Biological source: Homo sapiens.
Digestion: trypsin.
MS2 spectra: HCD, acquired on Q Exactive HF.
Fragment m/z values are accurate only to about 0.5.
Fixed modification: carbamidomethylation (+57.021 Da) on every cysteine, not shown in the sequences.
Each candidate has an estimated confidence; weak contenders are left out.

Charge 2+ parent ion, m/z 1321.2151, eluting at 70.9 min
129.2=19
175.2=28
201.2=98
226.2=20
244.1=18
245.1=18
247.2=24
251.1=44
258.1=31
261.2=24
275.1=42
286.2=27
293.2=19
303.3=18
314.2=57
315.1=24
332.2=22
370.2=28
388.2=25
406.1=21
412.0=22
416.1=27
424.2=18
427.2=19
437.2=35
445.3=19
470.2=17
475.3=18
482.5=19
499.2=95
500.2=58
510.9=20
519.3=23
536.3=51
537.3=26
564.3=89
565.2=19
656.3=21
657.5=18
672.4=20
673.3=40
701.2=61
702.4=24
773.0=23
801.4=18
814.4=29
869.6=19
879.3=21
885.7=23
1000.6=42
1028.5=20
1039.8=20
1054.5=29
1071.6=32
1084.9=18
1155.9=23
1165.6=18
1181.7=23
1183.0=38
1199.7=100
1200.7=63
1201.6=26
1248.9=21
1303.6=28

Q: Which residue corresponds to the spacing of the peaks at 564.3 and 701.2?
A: That is a gap of 136.9, so it matches histidine (H) (residue mass 137.1).

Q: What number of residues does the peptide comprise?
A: Number of residues: 23.

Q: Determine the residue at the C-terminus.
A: That is lysine (K).

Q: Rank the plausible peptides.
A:
#1 AEIIHHLADLLTDQRDEILLANK (prob. 99%)

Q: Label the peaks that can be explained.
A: {"129.2": "y1-H2O", "201.2": "b2", "244.1": "y2-NH3", "261.2": "y2", "286.2": "a3", "314.2": "b3", "332.2": "y3", "427.2": "b4", "445.3": "y4", "536.3": "a5", "564.3": "b5", "565.2": "b5 13C", "701.2": "b6", "702.4": "b6 13C", "814.4": "b7", "1000.6": "b9", "1039.8": "y18^2", "1054.5": "y9-NH3", "1071.6": "y9", "1181.7": "y10-H2O", "1199.7": "y10", "1200.7": "y10 13C"}

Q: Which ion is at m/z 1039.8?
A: m/z 1039.8 represents y18^2, namely the last 18 residues (HLADLLTDQRDEILLANK), charge 2+.

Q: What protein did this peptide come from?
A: Delta-1-pyrroline-5-carboxylate synthase (ALDH18A1, P54886), residues 386 to 408.